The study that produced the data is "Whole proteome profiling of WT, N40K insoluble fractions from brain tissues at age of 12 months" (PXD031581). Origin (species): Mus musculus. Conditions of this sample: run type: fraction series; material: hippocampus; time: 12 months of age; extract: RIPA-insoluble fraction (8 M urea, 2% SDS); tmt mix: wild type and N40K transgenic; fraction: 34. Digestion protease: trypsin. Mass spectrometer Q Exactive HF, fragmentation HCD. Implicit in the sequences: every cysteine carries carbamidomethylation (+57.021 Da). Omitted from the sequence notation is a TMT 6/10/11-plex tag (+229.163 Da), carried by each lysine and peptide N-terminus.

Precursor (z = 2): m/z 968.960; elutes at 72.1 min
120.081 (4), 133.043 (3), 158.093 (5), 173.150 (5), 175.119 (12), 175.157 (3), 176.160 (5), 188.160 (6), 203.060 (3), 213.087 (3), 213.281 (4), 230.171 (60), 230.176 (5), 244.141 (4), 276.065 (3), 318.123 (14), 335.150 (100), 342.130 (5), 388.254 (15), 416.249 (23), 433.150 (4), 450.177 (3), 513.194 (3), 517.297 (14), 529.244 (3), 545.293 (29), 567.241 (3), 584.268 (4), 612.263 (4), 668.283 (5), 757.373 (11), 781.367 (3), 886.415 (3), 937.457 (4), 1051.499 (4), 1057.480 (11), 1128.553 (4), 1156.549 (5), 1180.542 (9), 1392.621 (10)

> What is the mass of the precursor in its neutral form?
Evaluating 2 × (m/z − 1.00728) gives 1935.905 Da.

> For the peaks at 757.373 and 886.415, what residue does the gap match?
The difference is 129.042, which corresponds to glutamate (E), residue mass 129.043.

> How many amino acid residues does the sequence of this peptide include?
14 residues long.

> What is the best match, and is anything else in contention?
WEPDENGVIAFDCR (prob. 0.99)

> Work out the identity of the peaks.
175.119 y1, 335.150 y2, 450.177 y3, 668.283 y5, 781.367 y6, 937.457 y8, 1051.499 y9, 1180.542 y10, 1392.621 y12, 416.249 b1, 545.293 b2, 757.373 b4, 886.415 b5, 1057.480 b7, 1156.549 b8, 158.093 y1-NH3, 318.123 y2-NH3, 433.150 y3-NH3, 388.254 a1, 517.297 a2, 1128.553 a8, 213.087 internal PD, 276.065 internal DC, 342.130 internal EPD, 513.194 internal PDENG, 612.263 internal PDENGV, 120.081 Imm-F, 133.043 Imm-C(cam), 230.171 whole tag

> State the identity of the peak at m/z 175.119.
m/z 175.119 represents y1, namely the last residue (R), charge 1+.